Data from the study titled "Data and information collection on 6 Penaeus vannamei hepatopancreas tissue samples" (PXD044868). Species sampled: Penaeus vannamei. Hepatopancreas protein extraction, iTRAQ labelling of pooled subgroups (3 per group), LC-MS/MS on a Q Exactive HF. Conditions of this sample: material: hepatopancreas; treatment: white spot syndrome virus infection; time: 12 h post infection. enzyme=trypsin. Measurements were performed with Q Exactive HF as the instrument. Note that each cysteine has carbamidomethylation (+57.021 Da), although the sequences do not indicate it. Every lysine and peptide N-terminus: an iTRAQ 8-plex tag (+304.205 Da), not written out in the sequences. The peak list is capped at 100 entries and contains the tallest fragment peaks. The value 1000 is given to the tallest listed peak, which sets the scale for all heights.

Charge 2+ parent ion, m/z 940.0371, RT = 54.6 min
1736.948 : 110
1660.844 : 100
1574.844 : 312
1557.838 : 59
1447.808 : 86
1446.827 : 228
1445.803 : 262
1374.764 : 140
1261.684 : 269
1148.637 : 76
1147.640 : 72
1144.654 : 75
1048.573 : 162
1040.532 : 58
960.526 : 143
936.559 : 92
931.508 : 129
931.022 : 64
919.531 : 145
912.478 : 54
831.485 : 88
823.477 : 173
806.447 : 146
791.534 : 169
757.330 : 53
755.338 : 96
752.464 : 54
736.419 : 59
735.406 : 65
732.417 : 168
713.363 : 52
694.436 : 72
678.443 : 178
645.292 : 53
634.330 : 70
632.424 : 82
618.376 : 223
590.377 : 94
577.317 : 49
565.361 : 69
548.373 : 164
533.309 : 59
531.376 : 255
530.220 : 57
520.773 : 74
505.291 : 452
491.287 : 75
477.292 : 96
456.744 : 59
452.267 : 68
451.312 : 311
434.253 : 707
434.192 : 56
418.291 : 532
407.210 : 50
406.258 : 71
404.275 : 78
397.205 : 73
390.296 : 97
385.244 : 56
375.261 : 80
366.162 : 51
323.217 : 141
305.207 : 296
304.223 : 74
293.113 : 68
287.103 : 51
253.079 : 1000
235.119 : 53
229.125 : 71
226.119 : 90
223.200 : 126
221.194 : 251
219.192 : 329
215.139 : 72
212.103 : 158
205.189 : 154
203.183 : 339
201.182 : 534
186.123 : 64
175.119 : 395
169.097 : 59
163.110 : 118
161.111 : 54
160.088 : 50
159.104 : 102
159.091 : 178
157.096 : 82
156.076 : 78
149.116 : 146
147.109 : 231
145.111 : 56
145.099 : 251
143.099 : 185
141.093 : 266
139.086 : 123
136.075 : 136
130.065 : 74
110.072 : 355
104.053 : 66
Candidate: EAINVELAFQTIAR (99%)
Mods: only the fixed ones; Molecular formula: C77[13C]7H139N22[15N]O25; Intensity explained: 27%; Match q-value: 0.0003; Stretches of unproven order: F9-A13
Marked peaks: b1 434.253; b2 505.291; y1 175.119; y11 1261.684; y13 1445.803; b3 618.376; b4 732.417; y9 1048.573; y7 806.447; y8 919.531; b6 960.526; y12 1374.764; precursor-NH3²⁺ 931.508; a2 477.292; a3 590.377; b5 831.485; y10 M+1 1148.637; b8 1144.654; y10 1147.640; a1 406.258; y2-NH3 229.125; y6 735.406; precursor-H2O²⁺ 931.022